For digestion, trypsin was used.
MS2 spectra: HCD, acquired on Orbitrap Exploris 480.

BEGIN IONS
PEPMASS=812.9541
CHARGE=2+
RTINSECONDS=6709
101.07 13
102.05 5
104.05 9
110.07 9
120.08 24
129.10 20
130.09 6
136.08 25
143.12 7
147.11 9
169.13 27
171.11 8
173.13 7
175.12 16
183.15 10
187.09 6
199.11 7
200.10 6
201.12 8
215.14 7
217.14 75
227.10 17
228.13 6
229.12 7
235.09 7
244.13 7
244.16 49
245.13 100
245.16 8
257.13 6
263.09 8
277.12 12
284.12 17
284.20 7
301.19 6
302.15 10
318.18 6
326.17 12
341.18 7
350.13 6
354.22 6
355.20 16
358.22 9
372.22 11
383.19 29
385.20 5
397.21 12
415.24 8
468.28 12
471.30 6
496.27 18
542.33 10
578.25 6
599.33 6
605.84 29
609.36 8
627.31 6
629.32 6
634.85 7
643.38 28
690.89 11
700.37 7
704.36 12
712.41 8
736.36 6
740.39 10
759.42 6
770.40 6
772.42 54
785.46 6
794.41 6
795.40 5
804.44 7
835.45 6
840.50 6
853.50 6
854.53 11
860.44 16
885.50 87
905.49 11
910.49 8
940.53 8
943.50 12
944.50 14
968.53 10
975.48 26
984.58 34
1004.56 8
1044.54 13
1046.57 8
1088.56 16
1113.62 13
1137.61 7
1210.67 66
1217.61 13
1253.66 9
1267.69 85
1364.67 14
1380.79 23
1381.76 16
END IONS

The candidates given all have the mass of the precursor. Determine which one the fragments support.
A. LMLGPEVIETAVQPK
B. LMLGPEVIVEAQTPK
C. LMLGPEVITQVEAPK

Candidate A. Matched b and y fragment ions: 21 for A, 16 for B and 16 for C.

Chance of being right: 0.99
Ion assignments:
147.11 y1 +K
244.16 y2 +P
372.22 y3 +Q
471.30 y4 +V
542.33 y5 +A
643.38 y6 +T
772.42 y7 +E
885.50 y8 +I
984.58 y9 +V
1113.62 y10 +E
1210.67 y11 +P
605.84 y11^2
1267.69 y12 +G
1380.79 y13 +L
690.89 y13^2
245.13 b2 +LM
358.22 b3 +L
415.24 b4 +G
740.39 b7 +PEV
1253.66 b12
1381.76 b13 +Q
129.10 y1-H2O
130.09 y1-NH3
355.20 y3-NH3
217.14 a2
712.41 a7
804.44 p-NH3^2
143.12 int. LG-CO
171.11 int. LG
199.11 int. PE-CO
201.12 int. EV-CO
227.10 int. PE
228.13 int. VQ
229.12 int. EV
284.12 int. GPE
302.15 int. MLG
326.17 int. PEV
383.19 int. GPEV
101.07 imm Q
102.05 imm E
104.05 imm M